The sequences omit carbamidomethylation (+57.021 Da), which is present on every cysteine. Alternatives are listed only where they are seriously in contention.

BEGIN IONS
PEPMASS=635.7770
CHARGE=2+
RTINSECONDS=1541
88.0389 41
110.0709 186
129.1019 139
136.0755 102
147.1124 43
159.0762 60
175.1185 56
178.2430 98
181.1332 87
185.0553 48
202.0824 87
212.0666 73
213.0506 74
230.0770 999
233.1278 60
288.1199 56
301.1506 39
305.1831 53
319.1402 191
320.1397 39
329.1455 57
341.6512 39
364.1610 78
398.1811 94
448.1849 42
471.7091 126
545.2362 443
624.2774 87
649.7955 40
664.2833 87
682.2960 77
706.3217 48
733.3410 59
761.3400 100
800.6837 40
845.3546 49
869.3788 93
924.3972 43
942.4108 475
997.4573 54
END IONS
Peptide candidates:
  DNVPYHPEHY [99%]
Precursor error: -1.6 ppm; Matched intensity: 77%; Bonds covered: 7 of 9; Observed mass: 1269.539 Da; Cleavage: one end was not made by the enzyme
Fragment matches: 230.0770 [b(2)+], 942.4108 [y(7)+], 545.2362 [y(4)+], 319.1402 [y(2)+], 110.0709 [imm(H)], 471.7091 [y(7)++], 136.0755 [imm(Y)], 761.3400 [internal PYHPEH], 398.1811 [internal PYH], 664.2833 [y(5)-H2O+], 202.0824 [a(2)+], 624.2774 [internal PYHPE], 364.1610 [internal HPE], 682.2960 [y(5)+], 213.0506 [b(2)-NH3+], 212.0666 [b(2)-H2O+], 329.1455 [b(3)+], 845.3546 [y(6)+], 924.3972 [y(7)-H2O+], 448.1849 [y(3)+], 88.0389 [a(1)+], 341.6512 [y(5)++], 301.1506 [a(3)+]

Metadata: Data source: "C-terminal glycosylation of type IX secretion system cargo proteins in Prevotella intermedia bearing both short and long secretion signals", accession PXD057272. Sample source (organism): Prevotella intermedia ATCC 25611 = DSM 20706. Sample details: strain: ATCC 25611; medium: brain-heart infusion and tryptic soy broth with hemin, vitamin K and cysteine; time: 24 h growth. Enzyme: trypsin. Spectrometer: Orbitrap Fusion Lumos.